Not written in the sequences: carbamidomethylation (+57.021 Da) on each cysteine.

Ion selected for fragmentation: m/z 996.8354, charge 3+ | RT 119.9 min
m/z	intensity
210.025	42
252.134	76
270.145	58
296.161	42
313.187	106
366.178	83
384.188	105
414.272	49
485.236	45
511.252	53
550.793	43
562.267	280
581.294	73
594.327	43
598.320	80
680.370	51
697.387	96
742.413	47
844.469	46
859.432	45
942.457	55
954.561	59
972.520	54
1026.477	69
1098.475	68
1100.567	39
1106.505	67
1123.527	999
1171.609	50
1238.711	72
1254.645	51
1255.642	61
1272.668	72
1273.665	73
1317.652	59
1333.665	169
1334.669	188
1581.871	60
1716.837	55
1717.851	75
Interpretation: QAIVDAVFQGAATPATNPIPPTMWSYNK
ID confidence: 90%
Other contenders: nothing close
Molecular formula: C136H206N34O40S | Precursor error: -0.3 ppm | Share of listed intensity explained: 81% | Bonds covered: 12 of 27 | Measured neutral mass: 2987.484 Da | Stretches of unproven order: Q1-I3, V4-A6, G10-A11, P14-N17, P18-I19, P21-W24, S25-K28
Peak labels:
210.025	42	unknown
252.134	76	internal-ATP-H2O
270.145	58	internal-ATP
296.161	42	b3-NH3
313.187	106	b3
366.178	83	unknown
384.188	105	internal-PATN
414.272	49	unknown
485.236	45	unknown
511.252	53	y4
550.793	43	unknown
562.267	280	y9²⁺
581.294	73	b6-NH3
594.327	43	internal-PATNPI
598.320	80	b6
680.370	51	b7-NH3
697.387	96	b7
742.413	47	unknown
844.469	46	b8
859.432	45	unknown
942.457	55	unknown
954.561	59	unknown
972.520	54	b9
1026.477	69	y8
1098.475	68	unknown
1100.567	39	b11
1106.505	67	y9-NH3
1123.527	999	y9
1171.609	50	b12
1238.711	72	unknown
1254.645	51	b13-H2O
1255.642	61	b13-NH3
1272.668	72	b13
1273.665	73	b13 M+1
1317.652	59	unknown
1333.665	169	y11
1334.669	188	y11 M+1
1581.871	60	unknown
1716.837	55	y15
1717.851	75	y15 M+1

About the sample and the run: The sample was digested using trypsin. MS used: Q Exactive.